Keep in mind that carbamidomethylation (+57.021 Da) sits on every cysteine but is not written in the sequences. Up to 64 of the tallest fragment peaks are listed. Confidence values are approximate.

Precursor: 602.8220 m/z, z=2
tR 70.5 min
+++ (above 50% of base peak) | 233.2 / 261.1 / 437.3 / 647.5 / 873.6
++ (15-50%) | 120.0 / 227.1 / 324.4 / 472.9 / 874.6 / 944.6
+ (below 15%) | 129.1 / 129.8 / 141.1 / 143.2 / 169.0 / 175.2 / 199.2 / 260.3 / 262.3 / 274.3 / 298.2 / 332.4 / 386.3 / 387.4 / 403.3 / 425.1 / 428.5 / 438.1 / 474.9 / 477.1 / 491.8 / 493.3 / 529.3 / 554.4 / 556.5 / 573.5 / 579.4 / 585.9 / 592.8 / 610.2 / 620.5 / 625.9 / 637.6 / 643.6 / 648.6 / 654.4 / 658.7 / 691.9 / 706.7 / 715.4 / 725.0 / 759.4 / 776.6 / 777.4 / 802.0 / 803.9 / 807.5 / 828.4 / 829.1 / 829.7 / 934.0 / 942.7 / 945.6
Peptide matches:
1) FLAPEPFEVR, secure, 99%
Theoretical neutral mass: 1203.6288 Da
Precursor error: +0.5 ppm
Share of listed intensity explained: 68%
Bond coverage: 6 of 9
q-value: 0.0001
Protein's organism: Methylorubrum extorquens
Stretches of unproven order: F1-L2, P4-E5, P6-F7
Matched peaks: 175.2 [y1], 274.3 [y2], 403.3 [y3], 647.5 [y5], 324.4 [y5 2+], 873.6 [y7], 437.3 [y7 2+], 944.6 [y8], 472.9 [y8 2+], 261.1 [b2], 332.4 [b3], 386.3 [y3-NH3], 233.2 [a2], 648.6 [y5 iso1], 874.6 [y7 iso1], 945.6 [y8 iso1]

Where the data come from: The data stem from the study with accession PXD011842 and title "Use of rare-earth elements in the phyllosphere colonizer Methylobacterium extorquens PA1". The specimen is from Methylorubrum extorquens PA1. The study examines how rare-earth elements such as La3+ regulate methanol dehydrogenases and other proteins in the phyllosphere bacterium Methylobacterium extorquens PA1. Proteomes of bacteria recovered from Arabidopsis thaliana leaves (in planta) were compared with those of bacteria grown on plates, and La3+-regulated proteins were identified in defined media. Recorded for this sample: strain: PA1; material: bacterial cells. Protein digestion was performed with trypsin. Which instrument and fragmentation? Orbitrap Fusion and HCD. Expect fragment mass errors of up to 0.5 m/z.